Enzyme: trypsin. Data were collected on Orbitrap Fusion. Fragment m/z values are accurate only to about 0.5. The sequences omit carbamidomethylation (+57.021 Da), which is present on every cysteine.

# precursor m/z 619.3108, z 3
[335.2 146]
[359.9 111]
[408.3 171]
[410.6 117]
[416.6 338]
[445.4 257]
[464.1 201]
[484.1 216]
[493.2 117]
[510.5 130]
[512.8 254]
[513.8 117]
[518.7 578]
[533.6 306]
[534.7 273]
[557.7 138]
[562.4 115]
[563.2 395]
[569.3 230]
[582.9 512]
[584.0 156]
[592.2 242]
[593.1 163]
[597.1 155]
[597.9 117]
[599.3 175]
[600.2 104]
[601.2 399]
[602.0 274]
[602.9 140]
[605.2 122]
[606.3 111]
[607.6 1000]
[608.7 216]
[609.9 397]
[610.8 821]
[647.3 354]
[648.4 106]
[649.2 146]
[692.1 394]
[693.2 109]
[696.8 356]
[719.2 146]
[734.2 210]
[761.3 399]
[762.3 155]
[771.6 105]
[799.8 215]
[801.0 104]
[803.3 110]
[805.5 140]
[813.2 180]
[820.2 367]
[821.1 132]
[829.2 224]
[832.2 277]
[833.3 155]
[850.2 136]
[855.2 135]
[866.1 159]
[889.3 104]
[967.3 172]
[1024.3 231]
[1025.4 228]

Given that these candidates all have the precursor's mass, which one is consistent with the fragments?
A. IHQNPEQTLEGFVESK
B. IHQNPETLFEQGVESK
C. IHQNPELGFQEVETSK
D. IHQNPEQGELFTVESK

C.

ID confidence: high, 99%
Ions assigned:
y4 464.1
y5 +V 563.2
y6 +E 692.1
y7 +Q 820.2
y8 +F 967.3
y8 2+ 484.1
y9 +G 1024.3
y9 2+ 512.8
y10 2+ +L 569.3
b6 719.2
b7 +L 832.2
b7 2+ 416.6
b8 +G 889.3
b9 2+ +F 518.7
b10 2+ +Q 582.9
b11 2+ +E 647.3
b12 2+ +V 696.8
b13 2+ +E 761.3
b15 2+ +TS 855.2
y6 isotope 693.2
y7 isotope 821.1
b7 isotope 833.3